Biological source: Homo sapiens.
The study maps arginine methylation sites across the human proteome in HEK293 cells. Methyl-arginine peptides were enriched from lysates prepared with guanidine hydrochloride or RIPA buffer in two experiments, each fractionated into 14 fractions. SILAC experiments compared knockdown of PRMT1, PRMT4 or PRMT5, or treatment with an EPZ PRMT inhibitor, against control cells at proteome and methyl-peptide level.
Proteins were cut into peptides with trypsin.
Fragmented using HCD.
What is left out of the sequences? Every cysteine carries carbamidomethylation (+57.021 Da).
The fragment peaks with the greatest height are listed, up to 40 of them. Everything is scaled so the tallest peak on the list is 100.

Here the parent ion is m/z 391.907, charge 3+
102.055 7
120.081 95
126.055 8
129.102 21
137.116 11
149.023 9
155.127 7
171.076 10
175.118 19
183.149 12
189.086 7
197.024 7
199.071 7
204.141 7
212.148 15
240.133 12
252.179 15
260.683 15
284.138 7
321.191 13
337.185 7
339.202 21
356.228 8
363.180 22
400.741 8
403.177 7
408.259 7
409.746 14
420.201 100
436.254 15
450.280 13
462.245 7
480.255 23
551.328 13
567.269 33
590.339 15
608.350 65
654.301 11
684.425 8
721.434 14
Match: QKVPLGTFRK (confidence 99%)
Modifications: none | Explained intensity: 45% | Bonds covered: 6 of 9 | Protein match: ATPase MORC2 (MORC2, Q9Y6X9) | Location: 543-552 | Taxon: Homo sapiens | Order not shown by the fragments: Q1-V3, R9-K10
Peak assignments: 120.081 b2-H2O++ | 129.102 y1-H2O+ | 240.133 b2-NH3+ | 339.202 b3-NH3+ | 356.228 b3+ | 400.741 y7-H2O++ | 409.746 y7++ | 436.254 b8++ | 450.280 y3+ | 462.245 internal GTFR | 551.328 y4+ | 590.339 y5-H2O+ | 608.350 y5+ | 721.434 y6+